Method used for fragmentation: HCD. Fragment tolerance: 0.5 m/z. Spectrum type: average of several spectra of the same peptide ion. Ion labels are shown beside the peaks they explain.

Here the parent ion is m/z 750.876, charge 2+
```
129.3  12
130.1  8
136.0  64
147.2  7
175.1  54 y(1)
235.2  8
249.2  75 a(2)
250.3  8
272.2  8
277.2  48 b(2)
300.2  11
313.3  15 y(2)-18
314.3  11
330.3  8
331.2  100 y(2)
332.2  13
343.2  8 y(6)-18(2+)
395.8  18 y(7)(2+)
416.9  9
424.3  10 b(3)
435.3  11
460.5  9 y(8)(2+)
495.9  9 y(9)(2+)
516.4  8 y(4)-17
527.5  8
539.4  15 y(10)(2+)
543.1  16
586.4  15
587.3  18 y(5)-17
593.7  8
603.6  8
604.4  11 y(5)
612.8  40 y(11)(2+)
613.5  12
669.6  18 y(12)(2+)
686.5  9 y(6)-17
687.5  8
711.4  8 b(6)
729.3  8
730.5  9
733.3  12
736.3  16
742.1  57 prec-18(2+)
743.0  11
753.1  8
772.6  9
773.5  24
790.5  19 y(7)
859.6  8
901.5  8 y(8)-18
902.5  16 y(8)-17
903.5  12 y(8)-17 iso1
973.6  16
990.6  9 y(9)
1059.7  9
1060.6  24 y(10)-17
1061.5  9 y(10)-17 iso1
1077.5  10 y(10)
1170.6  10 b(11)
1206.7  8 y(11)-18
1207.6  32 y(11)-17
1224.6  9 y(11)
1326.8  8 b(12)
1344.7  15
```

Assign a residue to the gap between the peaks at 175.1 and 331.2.
The two peaks differ by 156.1; this matches arginine (R), residue mass 156.1.

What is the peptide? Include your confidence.
YLFSAESVASDRR
Confidence in the match: 99%

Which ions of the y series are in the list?
y1, y2, y5, y7, y8, y9, y10, y11 and y12.

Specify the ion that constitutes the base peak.
The signal at m/z 331.2 corresponds to y(2), namely the last 2 residues (RR), charge 1+.

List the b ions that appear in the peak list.
b2, b3, b6, b11 and b12.

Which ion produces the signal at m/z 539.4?
m/z 539.4 is labelled y(10)(2+), which refers to the last 10 residues (SAESVASDRR), charge 2+.